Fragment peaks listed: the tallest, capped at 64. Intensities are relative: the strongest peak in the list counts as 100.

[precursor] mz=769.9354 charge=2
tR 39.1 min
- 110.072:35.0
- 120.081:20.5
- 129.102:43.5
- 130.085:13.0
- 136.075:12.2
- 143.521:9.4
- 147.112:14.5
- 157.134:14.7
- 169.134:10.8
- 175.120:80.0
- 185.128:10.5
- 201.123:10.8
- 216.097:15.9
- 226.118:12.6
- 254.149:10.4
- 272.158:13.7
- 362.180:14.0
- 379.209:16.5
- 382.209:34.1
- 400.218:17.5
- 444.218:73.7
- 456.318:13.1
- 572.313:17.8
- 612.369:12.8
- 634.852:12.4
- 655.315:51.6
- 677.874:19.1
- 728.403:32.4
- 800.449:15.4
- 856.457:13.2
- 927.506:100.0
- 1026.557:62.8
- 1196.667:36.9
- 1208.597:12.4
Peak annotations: 175.120 y1 +R, 444.218 y4 +PGD, 572.313 y5 +K, 728.403 y7 +GV, 856.457 y8 +Q, 927.506 y9 +A, 1026.557 y10 +V, 1196.667 y12 +GL, 677.874 y14++ +SA, 185.128 b2 +AL, 272.158 b3 +S, 400.218 b5 +AG, 612.369 b7 +LV, 254.149 b3-H2O, 382.209 b5-H2O, 157.134 a2, 201.123 int LS, 216.097 int SAG
Candidates:
1. ALSAGLVAQGVKPGDR | 0.99
Modified residues: none; Elemental formula: C66H115N21O21; Theoretical neutral mass: 1537.8576 Da; Precursor error: -0.9 ppm; Intensity explained: 65%; Cleavages seen: 11 of 15; Species: Myxococcus xanthus; Measured neutral mass: 1537.856 Da

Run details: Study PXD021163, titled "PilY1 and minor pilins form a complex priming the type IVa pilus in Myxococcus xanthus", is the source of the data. Sample from Myxococcus xanthus DK 1622. Digestion was done with trypsin. Run on Q Exactive.